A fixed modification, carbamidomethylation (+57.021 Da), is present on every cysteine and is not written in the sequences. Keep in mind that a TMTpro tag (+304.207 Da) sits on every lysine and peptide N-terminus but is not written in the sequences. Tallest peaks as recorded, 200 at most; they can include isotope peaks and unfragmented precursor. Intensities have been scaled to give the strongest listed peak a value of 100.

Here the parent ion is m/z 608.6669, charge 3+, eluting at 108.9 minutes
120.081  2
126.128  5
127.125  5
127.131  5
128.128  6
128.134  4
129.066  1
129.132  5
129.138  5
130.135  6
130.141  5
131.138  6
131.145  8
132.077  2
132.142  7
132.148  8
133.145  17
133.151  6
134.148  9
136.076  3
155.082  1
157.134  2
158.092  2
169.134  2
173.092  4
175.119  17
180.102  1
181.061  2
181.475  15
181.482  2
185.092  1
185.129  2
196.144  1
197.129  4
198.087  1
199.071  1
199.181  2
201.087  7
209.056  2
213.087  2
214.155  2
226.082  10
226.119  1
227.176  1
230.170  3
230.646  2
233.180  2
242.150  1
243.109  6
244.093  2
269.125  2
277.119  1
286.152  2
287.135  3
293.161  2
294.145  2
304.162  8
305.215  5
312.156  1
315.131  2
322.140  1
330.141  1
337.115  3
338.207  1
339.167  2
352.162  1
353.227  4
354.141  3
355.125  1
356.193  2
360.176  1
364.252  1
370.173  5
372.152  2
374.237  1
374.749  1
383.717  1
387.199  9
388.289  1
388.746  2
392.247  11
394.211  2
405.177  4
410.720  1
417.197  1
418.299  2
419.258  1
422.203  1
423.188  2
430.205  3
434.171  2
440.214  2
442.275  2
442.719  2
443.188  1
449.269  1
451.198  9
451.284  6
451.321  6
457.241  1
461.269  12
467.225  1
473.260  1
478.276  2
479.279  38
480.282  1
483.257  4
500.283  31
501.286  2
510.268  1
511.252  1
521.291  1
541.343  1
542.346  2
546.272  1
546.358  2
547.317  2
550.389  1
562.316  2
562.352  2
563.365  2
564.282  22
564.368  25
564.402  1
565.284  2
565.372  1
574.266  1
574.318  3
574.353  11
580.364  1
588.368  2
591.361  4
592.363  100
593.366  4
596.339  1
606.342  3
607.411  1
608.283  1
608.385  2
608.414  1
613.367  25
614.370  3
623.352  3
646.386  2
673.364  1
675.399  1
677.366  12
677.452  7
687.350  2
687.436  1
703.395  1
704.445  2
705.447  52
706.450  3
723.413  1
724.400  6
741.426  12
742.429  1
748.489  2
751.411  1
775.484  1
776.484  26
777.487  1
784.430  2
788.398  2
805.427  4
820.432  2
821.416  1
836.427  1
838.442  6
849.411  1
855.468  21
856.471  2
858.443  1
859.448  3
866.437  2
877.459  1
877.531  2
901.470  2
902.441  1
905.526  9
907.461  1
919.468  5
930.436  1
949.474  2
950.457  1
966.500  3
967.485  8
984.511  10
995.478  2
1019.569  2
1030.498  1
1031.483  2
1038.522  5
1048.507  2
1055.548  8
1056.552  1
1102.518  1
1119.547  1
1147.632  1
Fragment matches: 175.12 y1 +R, 304.16 y2 +E, 451.20 y3 +M[Oxidation], 564.28 y4 +L, 677.37 y5 +I, 805.43 y6 +Q, 919.47 y7 +N, 1048.51 y8 +E, 1119.55 y9 +A, 673.36 y11++ +LL, 392.25 b1 +S, 479.28 b2 +S, 592.36 b3 +L, 705.45 b4 +L, 776.48 b5 +A, 905.53 b6 +E, 1019.57 b7 +N, 1147.63 b8 +Q, 158.09 y1-NH3, 286.15 y2-H2O, 287.14 y2-NH3, 387.20 y3-CH4SO, 434.17 y3-NH3, 500.28 y4-CH4SO, 546.27 y4-H2O, 613.37 y5-CH4SO, 741.43 y6-CH4SO, 788.40 y6-NH3, 394.21 y6-H2O++, 855.47 y7-CH4SO, 902.44 y7-NH3, 984.51 y8-CH4SO, 1030.50 y8-H2O, 1031.48 y8-NH3, 1055.55 y9-CH4SO, 1102.52 y9-NH3, 461.27 b2-H2O, 574.35 b3-H2O, 687.44 b4-H2O, 364.25 a1, 451.28 a2, 564.37 a3, 677.45 a4, 748.49 a5, 877.53 a6, 157.13 int. LA-CO, 173.09 int. AE-CO, 185.13 int. LA, 199.18 int. LL-CO, 201.09 int. AE, 214.16 int. QI-CO, 226.08 int. EN-H2O, 227.18 int. LL, 242.15 int. QI, 243.11 int. NQ, 244.09 int. EN, 315.13 int. AEN, 354.14 int. ENQ-H2O, 356.19 int. NQI, 372.15 int. ENQ, 443.19 int. AENQ, 305.22 tag ion, 126.13 reporter, 127.13 reporter, 127.13 reporter, 128.13 reporter, 128.13 reporter, 129.13 reporter, 129.14 reporter, 130.14 reporter, 130.14 reporter, 131.14 reporter, 131.15 reporter, 132.14 reporter, 132.15 reporter, 133.15 reporter, 133.15 reporter, 134.15 reporter, 480.28 b2 isotope, 501.29 y4-CH4SO isotope, 565.28 y4 isotope, 565.37 a3 isotope, 593.37 b3 isotope, 614.37 y5-CH4SO isotope, 706.45 b4 isotope, 742.43 y6-CH4SO isotope, 777.49 b5 isotope, 856.47 y7-CH4SO isotope, 1056.55 y9-CH4SO isotope
Top candidate: SSLLAENQILM[Oxidation]ER (0.99)
Mods: oxidation on M11
Chemical formula: C71[13C]7H135N19[15N]2O26S
Monoisotopic mass: 1822.9783 Da
Mass error: +0.3 ppm
Explained intensity: 76%
Cleavages seen: 12 of 12
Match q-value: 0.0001
Protein: Protein Hook homolog 3 (Hook3, Q8BUK6)
Residues the ladder does not order: none

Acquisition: The study's record names Homo sapiens and Mus musculus. The sample: run type: fraction series; material: hippocampus; tmt channels: wild type and Crbn knockout mice (4 each); fraction: 7. The protease here was trypsin. The instrument was Orbitrap Eclipse, and the fragmentation method was HCD.